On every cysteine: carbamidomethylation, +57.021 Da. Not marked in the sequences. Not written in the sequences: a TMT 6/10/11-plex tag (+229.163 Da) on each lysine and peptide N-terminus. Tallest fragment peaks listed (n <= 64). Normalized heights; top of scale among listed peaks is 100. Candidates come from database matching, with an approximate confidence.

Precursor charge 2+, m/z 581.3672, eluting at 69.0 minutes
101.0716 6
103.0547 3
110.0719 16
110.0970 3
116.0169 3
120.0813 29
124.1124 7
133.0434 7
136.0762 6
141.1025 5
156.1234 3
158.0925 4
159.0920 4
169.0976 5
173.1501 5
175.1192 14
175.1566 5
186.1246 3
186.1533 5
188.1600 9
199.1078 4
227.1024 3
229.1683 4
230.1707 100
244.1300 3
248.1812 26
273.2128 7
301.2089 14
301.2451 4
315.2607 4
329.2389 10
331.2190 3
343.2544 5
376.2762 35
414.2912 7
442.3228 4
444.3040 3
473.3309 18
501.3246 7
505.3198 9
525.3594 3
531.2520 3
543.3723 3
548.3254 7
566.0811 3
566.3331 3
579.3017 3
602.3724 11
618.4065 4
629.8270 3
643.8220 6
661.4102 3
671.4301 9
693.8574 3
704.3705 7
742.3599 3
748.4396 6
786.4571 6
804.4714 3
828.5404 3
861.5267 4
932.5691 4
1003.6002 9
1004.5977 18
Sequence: ALSLGDK
Estimated confidence: 99%
Elemental formula: C46[13C]8H94N10[15N]2O15; Calculated monoisotopic mass: 1160.7171 Da; Intensity explained: 41%; Cleavages seen: 6 of 6; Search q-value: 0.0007; Peptide ends: one end was not made by the enzyme; Residues whose order the peaks leave open: none
Interpreted peaks: 230.1707 (tag ion) | 273.2128 (a1) | 301.2089 (b1) | 376.2762 (y1) | 414.2912 (b2) | 473.3309 (a3) | 501.3246 (b3) | 548.3254 (y3) | 661.4102 (y4) | 671.4301 (b5) | 748.4396 (y5) | 786.4571 (b6) | 861.5267 (y6)

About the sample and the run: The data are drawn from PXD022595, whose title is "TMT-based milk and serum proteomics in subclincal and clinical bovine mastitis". Source species: Bos taurus. Sample conditions: material: serum. The protein sample was treated with trypsin for digestion. The instrument in this experiment was Q Exactive.